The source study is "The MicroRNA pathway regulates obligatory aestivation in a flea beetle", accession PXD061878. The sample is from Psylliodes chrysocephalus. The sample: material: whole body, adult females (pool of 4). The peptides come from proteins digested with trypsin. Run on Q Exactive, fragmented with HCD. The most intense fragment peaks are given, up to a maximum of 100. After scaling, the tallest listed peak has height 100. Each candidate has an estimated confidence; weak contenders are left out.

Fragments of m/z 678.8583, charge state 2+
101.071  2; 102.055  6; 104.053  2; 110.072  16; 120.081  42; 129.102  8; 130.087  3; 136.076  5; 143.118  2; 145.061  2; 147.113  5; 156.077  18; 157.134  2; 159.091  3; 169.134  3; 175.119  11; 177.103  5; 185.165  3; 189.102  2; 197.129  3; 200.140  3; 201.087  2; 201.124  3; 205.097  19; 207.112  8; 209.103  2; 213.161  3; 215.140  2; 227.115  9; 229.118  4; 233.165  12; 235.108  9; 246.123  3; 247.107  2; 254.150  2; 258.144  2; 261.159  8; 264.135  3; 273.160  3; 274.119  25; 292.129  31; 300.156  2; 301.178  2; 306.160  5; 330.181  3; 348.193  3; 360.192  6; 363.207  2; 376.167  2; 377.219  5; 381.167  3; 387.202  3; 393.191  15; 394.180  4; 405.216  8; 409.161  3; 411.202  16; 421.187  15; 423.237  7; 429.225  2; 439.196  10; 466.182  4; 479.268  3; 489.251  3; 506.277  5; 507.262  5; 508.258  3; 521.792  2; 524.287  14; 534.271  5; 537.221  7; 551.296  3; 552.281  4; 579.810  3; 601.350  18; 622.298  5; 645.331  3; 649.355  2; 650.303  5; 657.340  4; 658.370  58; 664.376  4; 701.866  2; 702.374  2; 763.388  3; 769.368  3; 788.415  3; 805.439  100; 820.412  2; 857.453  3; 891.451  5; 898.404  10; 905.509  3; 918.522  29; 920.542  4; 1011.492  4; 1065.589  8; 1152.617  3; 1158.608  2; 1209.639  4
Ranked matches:
* FGSFIFGPVVMR [near certain, 99%]
Chemical formula: C66H97N15O14S
Share of listed intensity explained: 63%
Cleavages seen: 9 of 11
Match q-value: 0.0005
Organism: Psylliodes chrysocephalus
Neutral mass: 1355.702 Da
Order not fixed by the main ion series: P8-V10
Matched peaks:
ion	m/z
y1	175.119
y2	306.160
y5	601.350
y6	658.370
y7	805.439
y8	918.522
y9	1065.589
y10	1152.617
y11	1209.639
b2	205.097
b3	292.129
b4	439.196
b5	552.281
y7-NH3	788.415
b3-H2O	274.119
b4-H2O	421.187
b5-H2O	534.271
a2	177.103
a3	264.135
a4	411.202
a5	524.287
int GS	145.061
int PV-CO	169.134
int PV	197.129
int SF-CO	207.112
int FI-CO	233.165
int SF	235.108
int GPV	254.150
int FI	261.159
int SFI-H2O	330.181
int SFI	348.193
imm. M	104.053
imm. F	120.081